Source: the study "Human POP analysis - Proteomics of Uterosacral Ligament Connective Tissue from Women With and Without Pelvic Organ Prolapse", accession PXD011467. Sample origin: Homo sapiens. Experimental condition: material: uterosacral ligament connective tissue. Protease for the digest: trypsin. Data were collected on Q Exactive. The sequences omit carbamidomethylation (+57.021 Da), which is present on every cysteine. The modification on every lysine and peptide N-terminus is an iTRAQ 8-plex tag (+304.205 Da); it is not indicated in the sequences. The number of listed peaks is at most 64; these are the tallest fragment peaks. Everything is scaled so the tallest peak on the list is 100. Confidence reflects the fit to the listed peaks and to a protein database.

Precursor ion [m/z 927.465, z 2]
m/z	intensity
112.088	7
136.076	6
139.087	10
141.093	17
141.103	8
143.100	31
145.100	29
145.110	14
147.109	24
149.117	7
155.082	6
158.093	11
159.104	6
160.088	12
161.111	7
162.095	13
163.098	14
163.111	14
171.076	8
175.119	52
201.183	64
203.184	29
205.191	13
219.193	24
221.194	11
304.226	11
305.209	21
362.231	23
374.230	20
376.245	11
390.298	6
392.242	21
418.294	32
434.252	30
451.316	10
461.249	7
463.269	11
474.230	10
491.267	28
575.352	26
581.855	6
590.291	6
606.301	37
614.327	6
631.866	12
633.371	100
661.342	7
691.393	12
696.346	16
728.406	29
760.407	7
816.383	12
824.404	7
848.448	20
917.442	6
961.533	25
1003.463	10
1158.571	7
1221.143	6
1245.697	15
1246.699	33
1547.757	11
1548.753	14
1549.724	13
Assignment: EFDQLTPEESQAR
Chance of being right: 0.90
Modifications: only the fixed ones
Share of listed intensity explained: 14%
Cleavages seen: 8 of 12
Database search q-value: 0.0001
Source protein: Reticulocalbin-3 (RCN3, Q96D15)
Residues: 67-79
Species: Homo sapiens
Order taken from the database: F2-D3, P7-E8, S10-A12
Marked peaks: R-NH3 immonium at 112.088; y1-NH3 at 158.093; y1 at 175.119; b1 at 434.252; y4 at 461.249; y5 at 590.291; b3 at 696.346; y7 at 816.383; b4 at 824.404; y8 at 917.442; y10 at 1158.571